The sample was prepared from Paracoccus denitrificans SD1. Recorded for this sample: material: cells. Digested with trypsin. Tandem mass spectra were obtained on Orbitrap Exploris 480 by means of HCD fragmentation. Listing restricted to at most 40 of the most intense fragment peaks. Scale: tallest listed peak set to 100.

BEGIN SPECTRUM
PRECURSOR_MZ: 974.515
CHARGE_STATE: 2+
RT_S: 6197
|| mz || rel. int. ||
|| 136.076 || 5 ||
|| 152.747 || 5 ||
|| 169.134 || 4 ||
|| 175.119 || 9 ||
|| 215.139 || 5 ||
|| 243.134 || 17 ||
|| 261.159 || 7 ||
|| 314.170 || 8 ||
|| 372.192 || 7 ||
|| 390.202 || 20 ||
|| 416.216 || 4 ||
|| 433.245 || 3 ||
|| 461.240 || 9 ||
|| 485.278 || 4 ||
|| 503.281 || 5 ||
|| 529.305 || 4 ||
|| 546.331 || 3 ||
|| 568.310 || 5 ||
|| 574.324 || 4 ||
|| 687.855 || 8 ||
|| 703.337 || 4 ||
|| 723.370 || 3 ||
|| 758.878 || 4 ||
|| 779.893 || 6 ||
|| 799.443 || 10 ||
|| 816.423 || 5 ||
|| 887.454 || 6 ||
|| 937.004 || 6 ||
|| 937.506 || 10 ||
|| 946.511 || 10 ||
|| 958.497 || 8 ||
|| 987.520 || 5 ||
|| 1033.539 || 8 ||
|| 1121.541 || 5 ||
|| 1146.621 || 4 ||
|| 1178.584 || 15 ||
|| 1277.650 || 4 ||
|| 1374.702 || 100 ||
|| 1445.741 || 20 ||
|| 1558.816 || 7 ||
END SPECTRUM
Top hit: ELFLAPVGYAALAEAAADR (near certain, 99%)
Bond coverage: 11 of 18
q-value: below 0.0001
Protein match: SGNH hydrolase-type esterase domain-containing protein (Pden_3602, A1B825)
Location: 49-67
Organism: Paracoccus denitrificans
Order taken from the database: E1-L2, G8-Y9, A13-D18
Peak labels: imm. Y = 136.076 | y1 = 175.119 | a2 = 215.139 | b2 = 243.134 | int(LF) = 261.159 | int(LAE) = 314.170 | b3-H2O = 372.192 | b3 = 390.202 | b4-H2O = 485.278 | b4 = 503.281 | a5 = 546.331 | b5 = 574.324 | y14++ = 687.855 | y7 = 703.337 | y15++ = 723.370 | y8 = 816.423 | y9 = 887.454 | y10 = 958.497 | y12 = 1178.584 | y13 = 1277.650 | y14 = 1374.702 | y16 = 1558.816